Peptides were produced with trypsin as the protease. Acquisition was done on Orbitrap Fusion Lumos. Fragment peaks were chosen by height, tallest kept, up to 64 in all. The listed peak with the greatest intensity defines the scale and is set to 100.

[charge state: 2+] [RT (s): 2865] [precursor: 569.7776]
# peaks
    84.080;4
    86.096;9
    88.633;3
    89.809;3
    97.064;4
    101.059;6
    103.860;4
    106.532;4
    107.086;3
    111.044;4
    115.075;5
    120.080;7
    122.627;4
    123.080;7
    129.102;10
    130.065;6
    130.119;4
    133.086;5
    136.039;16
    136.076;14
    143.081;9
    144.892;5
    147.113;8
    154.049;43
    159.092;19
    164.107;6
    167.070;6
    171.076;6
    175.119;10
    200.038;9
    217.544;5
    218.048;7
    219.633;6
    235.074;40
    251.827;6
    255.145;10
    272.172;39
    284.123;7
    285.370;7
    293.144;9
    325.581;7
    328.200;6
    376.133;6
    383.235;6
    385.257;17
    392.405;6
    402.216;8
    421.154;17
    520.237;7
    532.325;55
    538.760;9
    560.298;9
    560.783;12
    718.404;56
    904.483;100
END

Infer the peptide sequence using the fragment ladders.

Given a precursor m/z of 569.7776 and a charge of 2+, the neutral mass equals 1137.541 Da.

The y ladder begins at 19.018 (water plus a proton) and is read from the C-terminus:
y1 175.119: +156.101 = R
y2 272.172: +97.053 = P
y3 385.257: +113.085 = L/I
y4 532.325: +147.068 = F
y5 718.404: +186.079 = W
y6 904.483: +186.079 = W
Final y -> MH+: 234.06 = possibly M(+15.99) + S

b ions read from the N-terminal end; the starting point is a proton (1.007):
b2 235.074: +234.067 = possibly M(+15.99) + S
b3 421.154: +186.080 = W

So far the sequence reads (234.067 Da)WWFLPR, with masses in place of the unread parts. L = Leu or Ile.

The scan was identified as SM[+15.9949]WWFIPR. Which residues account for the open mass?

SM[+15.9949] accounts for the 234.067 gap (calc. 234.067).
The peptide's calculated mass is 1137.543 Da.

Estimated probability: 99%
Annotated peaks:
* 86.096 = immonium L/I
* 120.080 = immonium F
* 159.092 = immonium W
* 171.076 = b2-CH4SO+
* 175.119 = y1+
* 235.074 = b2+
* 255.145 = y2-NH3+
* 272.172 = y2+
* 385.257 = y3+
* 421.154 = b3+
* 520.237 = internal-WWF
* 532.325 = y4+
* 718.404 = y5+
* 904.483 = y6+